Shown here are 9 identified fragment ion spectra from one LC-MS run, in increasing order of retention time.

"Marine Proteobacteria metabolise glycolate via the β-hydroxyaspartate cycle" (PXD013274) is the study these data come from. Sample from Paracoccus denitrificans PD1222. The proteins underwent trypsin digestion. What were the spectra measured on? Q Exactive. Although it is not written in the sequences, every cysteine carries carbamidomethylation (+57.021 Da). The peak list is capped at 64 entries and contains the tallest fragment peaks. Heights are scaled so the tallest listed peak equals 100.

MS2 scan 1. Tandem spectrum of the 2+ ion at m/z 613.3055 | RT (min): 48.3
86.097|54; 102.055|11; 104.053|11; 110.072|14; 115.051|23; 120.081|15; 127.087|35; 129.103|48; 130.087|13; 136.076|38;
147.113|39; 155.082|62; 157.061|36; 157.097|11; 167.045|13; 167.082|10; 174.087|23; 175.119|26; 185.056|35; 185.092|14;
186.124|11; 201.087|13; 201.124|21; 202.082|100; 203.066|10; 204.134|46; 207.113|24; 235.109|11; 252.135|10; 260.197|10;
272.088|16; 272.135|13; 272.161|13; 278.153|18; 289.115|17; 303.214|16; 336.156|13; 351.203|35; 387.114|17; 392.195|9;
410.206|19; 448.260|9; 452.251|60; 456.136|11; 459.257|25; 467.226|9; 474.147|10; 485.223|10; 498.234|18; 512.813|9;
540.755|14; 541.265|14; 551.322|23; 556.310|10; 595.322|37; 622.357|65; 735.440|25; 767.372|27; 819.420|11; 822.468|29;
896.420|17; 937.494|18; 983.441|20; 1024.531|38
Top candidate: SNSDSIAVTFGK (0.99)
Modified residues: none | Calculated monoisotopic mass: 1224.5986 Da | Mass error: -1.8 ppm | Matched intensity: 53% | Source protein: Helicase HerA-like C-terminal domain-containing protein (Pden_1380, A1B1T7)
Marked peaks: 202.082: b2, 622.357: y6, 452.251: y4, 86.097: imm. L/I, 129.103: y1-H2O, 204.134: y2, 147.113: y1, 1024.531: y10, 185.056: b2-NH3, 351.203: y3, 822.468: y8, 735.440: y7, 174.087: a2, 551.322: y5, 201.124: int(SI), 937.494: y9, 289.115: b3, 387.114: b4-NH3, 272.088: b3-NH3, 120.081: imm. F, 130.087: y1-NH3, 272.161: int(SIA), 186.124: y2-H2O, 203.066: int(SD), 474.147: b5-NH3

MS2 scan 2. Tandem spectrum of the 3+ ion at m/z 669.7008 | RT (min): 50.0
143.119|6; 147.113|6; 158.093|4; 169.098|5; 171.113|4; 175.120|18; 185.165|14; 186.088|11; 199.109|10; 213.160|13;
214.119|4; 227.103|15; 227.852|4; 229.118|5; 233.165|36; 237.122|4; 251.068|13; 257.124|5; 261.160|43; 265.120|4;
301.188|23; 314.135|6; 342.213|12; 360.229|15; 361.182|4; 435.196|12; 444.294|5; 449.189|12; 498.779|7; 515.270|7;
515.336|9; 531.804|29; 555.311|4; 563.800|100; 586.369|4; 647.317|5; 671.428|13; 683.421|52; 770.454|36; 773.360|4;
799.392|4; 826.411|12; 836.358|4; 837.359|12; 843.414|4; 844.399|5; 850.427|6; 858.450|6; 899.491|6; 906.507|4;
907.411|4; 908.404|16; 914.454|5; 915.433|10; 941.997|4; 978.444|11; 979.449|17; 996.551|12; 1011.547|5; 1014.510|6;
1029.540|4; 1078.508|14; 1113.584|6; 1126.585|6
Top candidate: IVKVNVDENPESPAALGVR (0.99)
Modified residues: none | Calculated monoisotopic mass: 2006.0797 Da | Mass error: +0.5 ppm | Matched intensity: 28% | Source protein: Thioredoxin (Pden_2793, A1B5T3)
Marked peaks: 683.421: y7, 770.454: y8, 175.120: y1, 185.165: a2, 213.160: b2, 996.551: y10, 342.213: y7++, 515.336: y5, 498.779: y10++, 899.491: y9, 314.135: int(PES), 858.450: b17-H2O++, 1011.547: b9, 444.294: y4, 586.369: y6, 158.093: y1-NH3

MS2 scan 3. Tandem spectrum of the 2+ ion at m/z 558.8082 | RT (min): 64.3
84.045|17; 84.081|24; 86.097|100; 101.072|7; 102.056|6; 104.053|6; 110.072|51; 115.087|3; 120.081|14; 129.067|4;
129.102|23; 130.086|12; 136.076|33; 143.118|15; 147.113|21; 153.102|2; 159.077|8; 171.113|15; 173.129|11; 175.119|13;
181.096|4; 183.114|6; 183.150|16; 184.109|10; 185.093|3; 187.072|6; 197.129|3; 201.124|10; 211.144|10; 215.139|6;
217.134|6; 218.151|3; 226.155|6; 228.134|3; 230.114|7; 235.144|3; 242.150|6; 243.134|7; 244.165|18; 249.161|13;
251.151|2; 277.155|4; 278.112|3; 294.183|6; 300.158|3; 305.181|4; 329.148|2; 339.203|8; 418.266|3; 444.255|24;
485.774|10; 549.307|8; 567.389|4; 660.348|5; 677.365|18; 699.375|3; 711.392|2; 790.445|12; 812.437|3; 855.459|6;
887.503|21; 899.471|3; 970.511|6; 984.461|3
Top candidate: AGTPLQMLSAK (0.90); else ADLRDLAGSAK (0.05)
The evidence is split between these peptides.
Modified residues: none | Calculated monoisotopic mass: 1115.6009 Da | Mass error: +0.9 ppm | Matched intensity: 57%
Marked peaks (top candidate): 86.097: imm. L/I, 84.081: imm. K-NH3, 444.255: y8++, 129.102: y1-H2O, 887.503: y8, 147.113: y1, 677.365: y6, 84.045: imm. Q-NH3, 183.150: int(PL-CO), 130.086: y1-NH3, 790.445: y7, 485.774: y9-H2O++, 211.144: int(PL), 201.124: y2-NH3, 549.307: y5, 159.077: int(GT), 339.203: int(PLQ), 230.114: b3, 101.072: a2, 970.511: b10, 104.053: imm. M, 242.150: int(LQ), 660.348: y6-NH3, 305.181: y3, 129.067: b2, 899.471: b9, 218.151: y2, 418.266: y4, 812.437: b8

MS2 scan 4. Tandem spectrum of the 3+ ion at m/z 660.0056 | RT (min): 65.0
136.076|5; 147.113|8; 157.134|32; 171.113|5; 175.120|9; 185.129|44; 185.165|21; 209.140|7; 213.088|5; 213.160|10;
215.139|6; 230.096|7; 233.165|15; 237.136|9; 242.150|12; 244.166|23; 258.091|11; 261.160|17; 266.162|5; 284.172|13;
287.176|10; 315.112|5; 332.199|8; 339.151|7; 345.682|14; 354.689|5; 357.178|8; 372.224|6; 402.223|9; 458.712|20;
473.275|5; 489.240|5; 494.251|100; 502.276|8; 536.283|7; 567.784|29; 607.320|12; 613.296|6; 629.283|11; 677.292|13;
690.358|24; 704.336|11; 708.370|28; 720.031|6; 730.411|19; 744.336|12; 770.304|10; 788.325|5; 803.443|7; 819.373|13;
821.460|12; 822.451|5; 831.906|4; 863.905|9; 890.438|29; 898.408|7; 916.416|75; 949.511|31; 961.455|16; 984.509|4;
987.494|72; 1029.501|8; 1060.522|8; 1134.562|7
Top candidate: HVLGEATLQIPDSDFAHK (0.99)
Modified residues: none | Calculated monoisotopic mass: 1976.9956 Da | Mass error: -0.3 ppm | Matched intensity: 33% | Source protein: Phenylacetate-CoA oxygenase, PaaI subunit (Pden_4808, A1BBH5)
Marked peaks: 916.416: y8, 949.511: b9, 708.370: b7, 690.358: b7-H2O, 458.712: y8++, 345.682: b7-H2O++, 284.172: y2, 607.320: b6, 821.460: b8, 704.336: y6, 237.136: b2, 402.223: b8-H2O++, 147.113: y1, 502.276: y4, 1029.501: y9, 209.140: a2, 803.443: b8-H2O, 536.283: b5, 898.408: y8-H2O, 266.162: y2-H2O, 354.689: b7++

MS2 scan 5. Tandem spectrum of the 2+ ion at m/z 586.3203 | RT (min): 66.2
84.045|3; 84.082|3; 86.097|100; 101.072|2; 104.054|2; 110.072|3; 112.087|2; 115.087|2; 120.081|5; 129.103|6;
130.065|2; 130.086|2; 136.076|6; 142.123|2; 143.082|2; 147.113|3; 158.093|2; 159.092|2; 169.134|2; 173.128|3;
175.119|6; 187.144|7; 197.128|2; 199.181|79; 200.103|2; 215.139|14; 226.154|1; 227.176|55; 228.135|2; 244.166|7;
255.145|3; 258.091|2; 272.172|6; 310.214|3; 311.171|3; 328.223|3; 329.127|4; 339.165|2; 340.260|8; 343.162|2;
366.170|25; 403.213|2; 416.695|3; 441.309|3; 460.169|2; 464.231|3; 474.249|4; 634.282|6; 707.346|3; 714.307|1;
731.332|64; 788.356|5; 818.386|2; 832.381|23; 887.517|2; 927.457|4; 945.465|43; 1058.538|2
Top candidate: LILTPCAMPR (0.99)
Modified residues: only the fixed ones | Calculated monoisotopic mass: 1170.6253 Da | Mass error: +0.6 ppm | Matched intensity: 86% | Source protein: Transcriptional regulator, GntR family (Pden_2922, A1B662)
Marked peaks: 86.097: imm. L/I, 199.181: a2, 731.332: y6, 227.176: b2, 945.465: y8, 366.170: y6++, 832.381: y7, 215.139: int(LT), 340.260: b3, 187.144: int(LT-CO), 272.172: y2, 175.119: y1, 634.282: y5, 474.249: y4, 329.127: int(PCA), 927.457: y8-H2O, 441.309: b4, 255.145: y2-NH3, 328.223: int(ILT), 416.695: y7++, 310.214: int(ILT-H2O), 464.231: y8-H2O++, 460.169: int(PCAM), 258.091: int(PC), 104.054: imm. M, 197.128: int(LT-H2O), 403.213: y3, 112.087: imm. R-NH3, 158.093: y1-NH3, 714.307: y6-NH3

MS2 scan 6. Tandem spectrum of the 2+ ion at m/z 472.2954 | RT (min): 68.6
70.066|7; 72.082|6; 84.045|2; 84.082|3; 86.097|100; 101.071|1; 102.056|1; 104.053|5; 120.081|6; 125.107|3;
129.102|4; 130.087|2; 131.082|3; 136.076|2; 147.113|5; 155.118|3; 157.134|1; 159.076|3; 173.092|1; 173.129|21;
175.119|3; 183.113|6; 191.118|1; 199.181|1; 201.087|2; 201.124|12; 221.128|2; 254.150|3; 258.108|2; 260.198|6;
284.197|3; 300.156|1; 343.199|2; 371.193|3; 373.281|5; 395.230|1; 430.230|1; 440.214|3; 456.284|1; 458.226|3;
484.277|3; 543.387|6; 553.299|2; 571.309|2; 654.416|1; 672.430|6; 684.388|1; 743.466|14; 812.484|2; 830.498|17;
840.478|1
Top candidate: LSAEGLLLK (0.99)
Modified residues: none | Calculated monoisotopic mass: 942.5750 Da | Mass error: +1.3 ppm | Matched intensity: 83% | Source protein: Single-stranded-DNA-specific exonuclease RecJ (Pden_1877, A1B378)
Marked peaks: 86.097: imm. L/I, 173.129: a2, 830.498: y8, 743.466: y7, 201.124: b2, 183.113: b2-H2O, 543.387: y5, 672.430: y6, 260.198: y2, 147.113: y1, 373.281: y3, 129.102: y1-H2O, 254.150: b3-H2O, 84.082: imm. K-NH3, 284.197: int(GLL), 131.082: int(SA-CO), 440.214: b5-H2O, 458.226: b5, 159.076: int(SA), 371.193: int(AEGL), 571.309: b6, 553.299: b6-H2O, 130.087: y1-NH3, 258.108: int(AEG), 812.484: y8-H2O, 84.045: imm. E-H2O, 201.087: int(AE), 173.092: int(AE-CO), 654.416: y6-H2O, 102.056: imm. E, 430.230: a5, 300.156: int(EGL), 684.388: b7

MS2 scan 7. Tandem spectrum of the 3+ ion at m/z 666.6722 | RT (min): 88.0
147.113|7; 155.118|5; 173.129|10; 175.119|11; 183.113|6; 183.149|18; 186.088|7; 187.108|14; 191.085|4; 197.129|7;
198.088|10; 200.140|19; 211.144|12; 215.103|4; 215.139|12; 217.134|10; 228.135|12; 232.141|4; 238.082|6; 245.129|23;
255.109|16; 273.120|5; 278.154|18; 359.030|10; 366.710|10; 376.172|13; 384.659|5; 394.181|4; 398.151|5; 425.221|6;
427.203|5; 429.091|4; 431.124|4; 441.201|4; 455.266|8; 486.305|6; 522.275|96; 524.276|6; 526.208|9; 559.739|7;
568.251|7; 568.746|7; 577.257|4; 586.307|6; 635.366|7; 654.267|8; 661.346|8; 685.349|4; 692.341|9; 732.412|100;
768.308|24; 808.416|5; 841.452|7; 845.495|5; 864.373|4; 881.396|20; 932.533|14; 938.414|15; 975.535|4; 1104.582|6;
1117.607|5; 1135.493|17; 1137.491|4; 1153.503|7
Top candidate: MEHQQNLGQSIPLPFMK (0.99)
Modified residues: none | Calculated monoisotopic mass: 1996.9863 Da | Mass error: +4.2 ppm | Matched intensity: 74% | Source protein: Diaminopimelate epimerase (dapF, A1AZ15)
Marked peaks: 732.412: y6, 522.275: y4, 768.308: b6, 245.129: int(PF), 881.396: b7, 200.140: int(NL-CO), 278.154: y2, 183.149: int(IP-CO), 1135.493: b10-H2O, 255.109: int(GQS-H2O), 938.414: b8, 932.533: y8, 376.172: int(PFM), 228.135: int(NL), 211.144: int(IP), 366.710: y6++, 217.134: int(PF-CO), 526.208: b4, 654.267: b5, 455.266: int(PLPF), 1153.503: b10, 568.746: b10-NH3++, 568.251: b10-H2O++, 186.088: int(GQ), 147.113: y1, 425.221: y3, 586.307: int(PLPFM), 384.659: b6++, 845.495: y7, 398.151: b3, 273.120: int(GQS), 1117.607: y10, 864.373: b7-NH3, 441.201: b7++, 394.181: int(HQQ), 577.257: b10++

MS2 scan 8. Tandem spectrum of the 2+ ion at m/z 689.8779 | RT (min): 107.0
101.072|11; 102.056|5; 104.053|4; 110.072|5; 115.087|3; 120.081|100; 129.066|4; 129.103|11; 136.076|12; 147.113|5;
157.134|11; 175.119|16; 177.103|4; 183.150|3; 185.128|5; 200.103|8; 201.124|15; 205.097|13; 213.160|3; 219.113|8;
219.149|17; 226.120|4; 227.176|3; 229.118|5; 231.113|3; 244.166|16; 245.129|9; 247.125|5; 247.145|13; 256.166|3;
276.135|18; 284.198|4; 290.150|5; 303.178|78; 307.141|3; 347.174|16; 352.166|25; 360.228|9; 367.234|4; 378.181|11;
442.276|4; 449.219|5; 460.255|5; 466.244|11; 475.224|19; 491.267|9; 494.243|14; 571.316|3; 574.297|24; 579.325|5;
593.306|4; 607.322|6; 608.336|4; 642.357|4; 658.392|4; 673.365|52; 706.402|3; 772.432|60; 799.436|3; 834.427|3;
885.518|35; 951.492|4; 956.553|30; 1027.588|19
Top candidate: FGFAALVVVGDQR (0.99)
Modified residues: none | Calculated monoisotopic mass: 1377.7405 Da | Mass error: +0.6 ppm | Matched intensity: 72% | Source protein: Small ribosomal subunit protein uS5 (rpsE, A1B044)
Marked peaks: 120.081: imm. F, 303.178: y2, 772.432: y7, 673.365: y6, 885.518: y8, 956.553: y9, 352.166: b3, 574.297: y5, 1027.588: y10, 475.224: y4, 276.135: int(GFA), 347.174: int(GFAA), 175.119: y1, 494.243: b5, 205.097: b2, 466.244: a5, 101.072: imm. Q, 157.134: int(AL-CO), 219.113: int(FA), 607.322: b6, 290.150: int(FAA), 185.128: int(AL), 579.325: y11-NH3++, 284.198: int(ALV), 177.103: a2, 706.402: b7, 213.160: int(LV), 256.166: int(AAL)

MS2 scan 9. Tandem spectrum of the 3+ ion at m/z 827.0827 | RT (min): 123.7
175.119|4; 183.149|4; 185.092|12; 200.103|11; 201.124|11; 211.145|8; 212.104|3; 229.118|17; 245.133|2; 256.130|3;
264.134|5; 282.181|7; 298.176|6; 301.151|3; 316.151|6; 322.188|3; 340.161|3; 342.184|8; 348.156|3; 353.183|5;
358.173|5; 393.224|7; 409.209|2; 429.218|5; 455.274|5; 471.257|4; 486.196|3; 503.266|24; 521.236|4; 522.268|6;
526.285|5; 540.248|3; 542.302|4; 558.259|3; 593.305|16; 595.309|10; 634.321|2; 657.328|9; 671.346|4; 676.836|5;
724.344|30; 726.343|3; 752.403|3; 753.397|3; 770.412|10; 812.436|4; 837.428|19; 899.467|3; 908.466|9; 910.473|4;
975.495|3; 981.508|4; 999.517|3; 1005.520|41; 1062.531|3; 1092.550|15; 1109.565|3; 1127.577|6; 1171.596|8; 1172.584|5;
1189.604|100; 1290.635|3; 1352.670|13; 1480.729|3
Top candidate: VESPLMLGTAQYPSPAIMAEAFR (0.99)
Modified residues: none | Calculated monoisotopic mass: 2478.2287 Da | Mass error: -1.0 ppm | Matched intensity: 88% | Source protein: Thiazole synthase (thiG, A1AY12)
Marked peaks: 1189.604: y11, 1005.520: y9, 724.344: y6, 503.266: y9++, 837.428: y7, 229.118: b2, 593.305: y5, 1092.550: y10, 1352.670: y12, 185.092: int(SP), 200.103: int(AQ), 201.124: a2, 770.412: b7, 595.309: y11++, 908.466: y8, 657.328: b6, 1171.596: y11-H2O, 211.145: int(PL), 342.184: int(PLM), 393.224: y3, 282.181: int(PAI), 316.151: b3, 522.268: y4, 1127.577: b11, 298.176: int(SPL), 526.285: b5, 358.173: int(GTAQ), 429.218: int(SPLM), 676.836: y12++, 1172.584: y11-NH3, 353.183: int(PSPA), 175.119: y1, 183.149: int(PL-CO), 910.473: b9-H2O, 981.508: b10-H2O, 752.403: b7-H2O, 322.188: y2, 1290.635: b12, 1109.565: b11-H2O, 999.517: b10, 1480.729: y13, 348.156: int(YPS), 256.130: int(SPA), 301.151: int(TAQ), 245.133: int(LM)